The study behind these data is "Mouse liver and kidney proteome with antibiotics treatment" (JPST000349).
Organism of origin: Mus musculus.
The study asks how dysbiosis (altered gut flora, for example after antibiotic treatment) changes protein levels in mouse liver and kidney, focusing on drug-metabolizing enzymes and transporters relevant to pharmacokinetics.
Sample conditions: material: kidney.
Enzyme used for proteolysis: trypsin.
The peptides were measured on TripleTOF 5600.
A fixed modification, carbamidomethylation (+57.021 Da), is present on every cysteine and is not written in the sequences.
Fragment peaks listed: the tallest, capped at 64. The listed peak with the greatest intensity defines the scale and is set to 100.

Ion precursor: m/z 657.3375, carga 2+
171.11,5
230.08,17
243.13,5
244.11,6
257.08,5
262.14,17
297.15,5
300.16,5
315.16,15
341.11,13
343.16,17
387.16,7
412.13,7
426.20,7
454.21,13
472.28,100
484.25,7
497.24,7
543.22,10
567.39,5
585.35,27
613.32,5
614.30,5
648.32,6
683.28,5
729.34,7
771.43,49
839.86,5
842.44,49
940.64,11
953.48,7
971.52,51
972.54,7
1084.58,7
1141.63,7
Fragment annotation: y2 +DK (262.14), y4 +PL (472.28), y5 +L (585.35), y6 +W (771.43), y8 +EA (971.52), y10 +GL (1141.63), b3 +DGG (230.08), b4 +L (343.16), a4 (315.16), int. GL (171.11), int. LE (243.13)
Rank 1: DGGLEAWLPLDK, probability 99%
Mods: none
Elemental formula: C60H92N14O19
Share of listed intensity explained: 59%
Backbone bonds with an ion: 7 of 11
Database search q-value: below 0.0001
Protein: Solute carrier family 22 member 6 (Slc22a6, Q8VC69)
Position in protein: 60-71
Organism: Mus musculus
Observed mass: 1312.660 Da
Order taken from the database: D1-G2, E5-A6, P9-L10, D11-K12